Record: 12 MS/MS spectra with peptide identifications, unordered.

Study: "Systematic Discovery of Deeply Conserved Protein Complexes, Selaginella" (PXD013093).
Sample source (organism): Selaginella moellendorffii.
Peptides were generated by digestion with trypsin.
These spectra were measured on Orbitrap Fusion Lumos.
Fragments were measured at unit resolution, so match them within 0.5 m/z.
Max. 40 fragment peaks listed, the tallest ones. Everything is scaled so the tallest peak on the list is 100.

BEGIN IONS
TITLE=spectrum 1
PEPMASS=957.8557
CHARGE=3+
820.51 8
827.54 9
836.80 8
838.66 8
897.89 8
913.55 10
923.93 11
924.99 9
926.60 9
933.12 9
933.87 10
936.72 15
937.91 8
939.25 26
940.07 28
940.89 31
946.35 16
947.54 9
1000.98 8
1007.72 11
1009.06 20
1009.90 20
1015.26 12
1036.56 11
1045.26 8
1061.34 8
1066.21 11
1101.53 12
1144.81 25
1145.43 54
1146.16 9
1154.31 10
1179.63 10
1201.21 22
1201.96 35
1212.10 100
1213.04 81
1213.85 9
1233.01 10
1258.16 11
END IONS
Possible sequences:
1. WGNLLSALPHPQGLGPLLAGQWGVYAR: 90%
Labelled peaks:
- 933.12: b18(2+)
- 1009.06: y19(2+)
- 1061.34: b21(2+)
- 1144.81: y22(2+)
- 1154.31: b22(2+)
- 1201.21: y23(2+)

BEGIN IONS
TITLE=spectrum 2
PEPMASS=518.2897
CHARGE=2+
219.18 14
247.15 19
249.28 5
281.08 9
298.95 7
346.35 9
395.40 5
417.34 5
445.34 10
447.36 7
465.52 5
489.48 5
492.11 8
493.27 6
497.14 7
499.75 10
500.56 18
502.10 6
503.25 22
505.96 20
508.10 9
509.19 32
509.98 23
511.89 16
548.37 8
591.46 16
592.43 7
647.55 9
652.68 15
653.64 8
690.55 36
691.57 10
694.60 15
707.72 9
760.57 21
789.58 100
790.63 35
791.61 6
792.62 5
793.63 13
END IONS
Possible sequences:
1. FVVVVDETK: 98%
Labelled peaks:
- 219.18: a2
- 247.15: b2
- 346.35: b3
- 395.40: y7(2+)
- 417.34: a4
- 445.34: b4
- 509.19: precursor-H2O(2+)
- 591.46: y5
- 592.43: y5 13C
- 690.55: y6
- 691.57: y6 13C
- 760.57: a7
- 789.58: y7
- 790.63: y7 13C

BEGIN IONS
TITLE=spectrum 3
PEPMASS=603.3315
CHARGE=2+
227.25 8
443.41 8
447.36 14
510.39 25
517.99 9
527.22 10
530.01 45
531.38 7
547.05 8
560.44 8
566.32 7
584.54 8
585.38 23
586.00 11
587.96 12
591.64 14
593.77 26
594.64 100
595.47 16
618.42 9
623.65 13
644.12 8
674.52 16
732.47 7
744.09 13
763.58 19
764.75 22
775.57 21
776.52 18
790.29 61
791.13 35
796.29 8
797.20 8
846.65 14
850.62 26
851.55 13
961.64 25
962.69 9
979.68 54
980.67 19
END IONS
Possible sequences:
1. LLESPNYITR: 90%
Labelled peaks:
- 227.25: b2
- 443.41: b4
- 547.05: y9(2+)
- 594.64: precursor-H2O(2+)
- 763.58: y6
- 850.62: y7
- 851.55: y7 13C
- 961.64: y8-H2O
- 962.69: y8-H2O 13C
- 979.68: y8
- 980.67: y8 13C

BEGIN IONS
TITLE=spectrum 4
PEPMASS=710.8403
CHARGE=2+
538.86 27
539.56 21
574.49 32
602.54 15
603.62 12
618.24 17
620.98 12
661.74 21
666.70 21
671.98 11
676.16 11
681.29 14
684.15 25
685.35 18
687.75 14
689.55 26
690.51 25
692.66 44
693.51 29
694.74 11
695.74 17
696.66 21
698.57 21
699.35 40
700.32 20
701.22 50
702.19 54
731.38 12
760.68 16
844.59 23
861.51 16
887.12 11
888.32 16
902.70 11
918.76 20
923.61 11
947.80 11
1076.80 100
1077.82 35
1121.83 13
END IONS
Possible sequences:
1. SGEAPTFQELADR: 90%
Labelled peaks:
- 538.86: y9(2+)
- 574.49: y10(2+)
- 702.19: precursor-H2O(2+)
- 731.38: y6
- 1076.80: y9
- 1077.82: y9 13C

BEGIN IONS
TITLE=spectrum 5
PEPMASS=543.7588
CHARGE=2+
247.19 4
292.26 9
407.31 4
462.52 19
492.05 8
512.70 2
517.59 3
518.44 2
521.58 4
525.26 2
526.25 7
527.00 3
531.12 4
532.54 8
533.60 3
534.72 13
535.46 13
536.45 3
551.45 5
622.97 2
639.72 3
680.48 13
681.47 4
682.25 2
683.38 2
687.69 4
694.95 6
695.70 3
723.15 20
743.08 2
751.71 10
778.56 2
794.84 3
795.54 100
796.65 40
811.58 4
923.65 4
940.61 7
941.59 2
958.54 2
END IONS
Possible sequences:
1. YKDEFQEK: 99%
Labelled peaks:
- 292.26: b2
- 407.31: b3
- 462.52: y7(2+)
- 534.72: precursor-H2O(2+)
- 551.45: y4
- 680.48: y5
- 681.47: y5 13C
- 683.38: b5
- 778.56: y6-NH3
- 795.54: y6
- 796.65: y6 13C
- 811.58: b6
- 923.65: y7
- 940.61: b7
- 941.59: b7 13C

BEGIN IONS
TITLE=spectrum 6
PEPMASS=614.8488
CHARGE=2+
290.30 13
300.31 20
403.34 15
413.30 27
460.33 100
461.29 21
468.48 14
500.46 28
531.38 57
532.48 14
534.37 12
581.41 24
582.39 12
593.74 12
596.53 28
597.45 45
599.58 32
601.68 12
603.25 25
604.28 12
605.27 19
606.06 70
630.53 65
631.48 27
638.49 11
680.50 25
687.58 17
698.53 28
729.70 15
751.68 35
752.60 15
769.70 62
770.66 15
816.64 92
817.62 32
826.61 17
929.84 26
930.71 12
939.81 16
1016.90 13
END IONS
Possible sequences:
1. ADLLSVVAGLDR: 99%
Labelled peaks:
- 290.30: y2
- 300.31: b3
- 403.34: y3
- 413.30: b4
- 460.33: y4
- 461.29: y4 13C
- 500.46: b5
- 531.38: y5
- 532.48: y5 13C
- 581.41: b6-H2O
- 582.39: b6-H2O 13C
- 599.58: b6
- 606.06: precursor-H2O(2+)
- 630.53: y6
- 631.48: y6 13C
- 680.50: b7-H2O
- 698.53: b7
- 729.70: y7
- 751.68: b8-H2O
- 752.60: b8-H2O 13C
- 769.70: b8
- 770.66: b8 13C
- 816.64: y8
- 817.62: y8 13C
- 826.61: b9
- 929.84: y9
- 930.71: y9 13C
- 939.81: b10

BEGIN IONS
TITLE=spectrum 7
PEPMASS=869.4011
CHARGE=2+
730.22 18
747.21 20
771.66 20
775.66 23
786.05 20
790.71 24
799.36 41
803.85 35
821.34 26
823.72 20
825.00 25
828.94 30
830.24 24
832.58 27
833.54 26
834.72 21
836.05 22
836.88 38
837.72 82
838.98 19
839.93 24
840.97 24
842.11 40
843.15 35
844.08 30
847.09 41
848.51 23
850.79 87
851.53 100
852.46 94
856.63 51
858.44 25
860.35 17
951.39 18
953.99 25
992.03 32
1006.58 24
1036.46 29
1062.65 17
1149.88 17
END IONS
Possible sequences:
1. MNAMNNASENASDLKK: 90%
Labelled peaks:
- 730.22: b7-NH3
- 747.21: b7
- 803.85: y15(2+)
- 860.35: precursor-H2O(2+)
- 1062.65: y10

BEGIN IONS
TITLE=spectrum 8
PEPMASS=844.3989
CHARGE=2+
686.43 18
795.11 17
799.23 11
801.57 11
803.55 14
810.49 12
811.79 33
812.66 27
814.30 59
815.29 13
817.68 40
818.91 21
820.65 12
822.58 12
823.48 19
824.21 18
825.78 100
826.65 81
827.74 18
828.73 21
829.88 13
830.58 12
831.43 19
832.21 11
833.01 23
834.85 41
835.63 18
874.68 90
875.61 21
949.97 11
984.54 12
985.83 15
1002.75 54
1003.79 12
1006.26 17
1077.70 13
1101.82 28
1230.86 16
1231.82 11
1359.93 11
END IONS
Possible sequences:
1. WAAEEVQGPELTSDR: 90%
Labelled peaks:
- 686.43: b6
- 817.68: y7
- 874.68: y8
- 875.61: y8 13C
- 1002.75: y9
- 1003.79: y9 13C
- 1101.82: y10
- 1230.86: y11
- 1231.82: y11 13C
- 1359.93: y12

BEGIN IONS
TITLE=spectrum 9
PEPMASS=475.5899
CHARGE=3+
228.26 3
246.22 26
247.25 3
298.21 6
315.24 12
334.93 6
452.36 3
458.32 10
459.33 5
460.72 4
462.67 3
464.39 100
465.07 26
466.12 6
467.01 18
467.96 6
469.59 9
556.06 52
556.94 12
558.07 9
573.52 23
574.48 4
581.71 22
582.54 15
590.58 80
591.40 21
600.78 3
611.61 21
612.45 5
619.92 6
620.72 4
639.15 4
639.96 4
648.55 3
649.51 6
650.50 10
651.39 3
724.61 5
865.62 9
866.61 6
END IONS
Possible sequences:
1. WQSLIEAHVDVK: 99%
Labelled peaks:
- 228.26: y2-H2O
- 246.22: y2
- 315.24: b2
- 334.93: y6(2+)
- 469.59: precursor-H2O(3+)
- 556.06: y10(2+)
- 581.71: b10-H2O(2+) or b10-NH3(2+)
- 590.58: b10(2+)
- 619.92: y11(2+)
- 639.96: b11(2+)

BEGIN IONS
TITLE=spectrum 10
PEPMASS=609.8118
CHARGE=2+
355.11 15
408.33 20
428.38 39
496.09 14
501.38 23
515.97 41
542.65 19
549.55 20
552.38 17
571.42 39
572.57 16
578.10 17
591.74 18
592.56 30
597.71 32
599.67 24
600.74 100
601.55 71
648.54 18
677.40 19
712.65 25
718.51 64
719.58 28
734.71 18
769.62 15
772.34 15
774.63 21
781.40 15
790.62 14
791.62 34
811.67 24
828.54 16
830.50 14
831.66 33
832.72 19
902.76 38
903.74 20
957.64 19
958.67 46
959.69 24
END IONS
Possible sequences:
1. STQALFYNFK: 99%
Labelled peaks:
- 408.33: y3
- 501.38: b5
- 515.97: y8(2+)
- 571.42: y4
- 572.57: y4 13C
- 600.74: precursor-H2O(2+)
- 648.54: b6
- 718.51: y5
- 719.58: y5 13C
- 811.67: b7
- 831.66: y6
- 832.72: y6 13C
- 902.76: y7
- 903.74: y7 13C

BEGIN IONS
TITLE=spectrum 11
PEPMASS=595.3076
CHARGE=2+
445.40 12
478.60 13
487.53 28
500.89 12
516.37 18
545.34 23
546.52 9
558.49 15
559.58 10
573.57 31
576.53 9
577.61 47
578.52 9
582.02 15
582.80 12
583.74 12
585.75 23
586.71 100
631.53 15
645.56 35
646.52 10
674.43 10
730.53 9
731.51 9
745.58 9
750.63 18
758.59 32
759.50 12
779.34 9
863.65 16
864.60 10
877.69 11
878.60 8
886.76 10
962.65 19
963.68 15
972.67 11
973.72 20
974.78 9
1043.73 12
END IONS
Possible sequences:
1. DTSQLEANLAK: 99%
Labelled peaks:
- 445.40: y4
- 487.53: y9(2+)
- 516.37: y5
- 545.34: b5
- 546.52: b5 13C
- 586.71: precursor-H2O(2+)
- 645.56: y6
- 646.52: y6 13C
- 674.43: b6
- 745.58: b7
- 758.59: y7
- 759.50: y7 13C
- 886.76: y8
- 972.67: b9
- 973.72: y9
- 974.78: y9 13C
- 1043.73: b10

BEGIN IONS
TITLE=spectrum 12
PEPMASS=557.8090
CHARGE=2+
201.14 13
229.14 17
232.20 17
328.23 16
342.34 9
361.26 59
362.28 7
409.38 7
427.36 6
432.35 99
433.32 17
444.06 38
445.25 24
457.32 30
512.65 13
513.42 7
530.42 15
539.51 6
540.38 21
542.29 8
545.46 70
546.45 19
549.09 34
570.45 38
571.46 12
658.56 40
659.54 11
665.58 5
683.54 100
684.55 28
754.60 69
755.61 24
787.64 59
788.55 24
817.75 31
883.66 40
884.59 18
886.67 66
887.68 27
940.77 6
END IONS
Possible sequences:
1. DIVELIAEGR: 99%
Labelled peaks:
- 201.14: a2
- 229.14: b2
- 232.20: y2
- 328.23: b3
- 361.26: y3
- 362.28: y3 13C
- 432.35: y4
- 433.32: y4 13C
- 444.06: y8(2+)
- 457.32: b4
- 545.46: y5
- 546.45: y5 13C
- 549.09: precursor-H2O(2+)
- 570.45: b5
- 571.46: b5 13C
- 658.56: y6
- 659.54: y6 13C
- 665.58: b6-H2O
- 683.54: b6
- 684.55: b6 13C
- 754.60: b7
- 755.61: b7 13C
- 787.64: y7
- 788.55: y7 13C
- 883.66: b8
- 884.59: b8 13C
- 886.67: y8
- 887.68: y8 13C
- 940.77: b9